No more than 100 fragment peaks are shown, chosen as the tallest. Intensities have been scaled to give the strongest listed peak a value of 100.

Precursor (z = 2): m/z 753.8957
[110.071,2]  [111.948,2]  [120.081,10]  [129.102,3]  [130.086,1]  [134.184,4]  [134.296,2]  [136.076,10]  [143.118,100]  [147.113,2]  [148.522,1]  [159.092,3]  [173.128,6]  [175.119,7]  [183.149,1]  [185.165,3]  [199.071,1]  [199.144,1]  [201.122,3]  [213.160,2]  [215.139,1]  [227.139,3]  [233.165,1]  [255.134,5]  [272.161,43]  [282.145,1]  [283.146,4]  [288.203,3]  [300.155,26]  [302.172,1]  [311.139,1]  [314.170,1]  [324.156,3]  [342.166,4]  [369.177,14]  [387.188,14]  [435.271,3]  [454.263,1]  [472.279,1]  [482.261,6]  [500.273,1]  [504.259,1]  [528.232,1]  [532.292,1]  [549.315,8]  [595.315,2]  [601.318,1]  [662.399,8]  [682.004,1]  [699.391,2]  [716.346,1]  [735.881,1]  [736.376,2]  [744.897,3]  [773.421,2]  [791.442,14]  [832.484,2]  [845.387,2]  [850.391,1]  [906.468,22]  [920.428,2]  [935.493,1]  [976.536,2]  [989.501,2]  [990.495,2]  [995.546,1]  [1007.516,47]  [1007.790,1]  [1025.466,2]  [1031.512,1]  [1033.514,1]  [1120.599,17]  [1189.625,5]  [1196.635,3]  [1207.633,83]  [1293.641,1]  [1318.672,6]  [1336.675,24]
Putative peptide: [+57.0215]-LESLTDEINFLR [0.75]
Marked peaks: 143.118 -> a1, 1207.633 -> y10, 1007.516 -> y8, 272.161 -> a2, 300.155 -> b2, 1336.675 -> y11, 906.468 -> y7, 1120.599 -> y9, 369.177 -> b3-18, 387.188 -> b3, 791.442 -> y6, 120.081 -> imm(F), 662.399 -> y5, 549.315 -> y4, 175.119 -> y1, 173.128 -> internal SL-28, 482.261 -> b4-18, 1318.672 -> y11-18, 1189.625 -> y10-18, 201.122 -> internal SL, 288.203 -> y2, 435.271 -> y3, 990.495 -> y8-17, 989.501 -> y8-18, 595.315 -> y10-18^2, 845.387 -> b7, 716.346 -> b6, 302.172 -> internal SLT, 601.318 -> b5, 215.139 -> internal LT, 282.145 -> b2-18, 504.259 -> y8^2, 532.292 -> y4-17, 500.273 -> b4, 472.279 -> a4

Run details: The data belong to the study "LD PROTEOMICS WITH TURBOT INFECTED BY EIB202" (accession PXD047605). Species sampled: Scophthalmus maximus. Recorded for this sample: material: liver lipid droplets; time: 48 hours post-injection; treatment: PBS injection (control). Digestion: trypsin. The mass spectrometer used was Q Exactive HF, with HCD as the fragmentation method.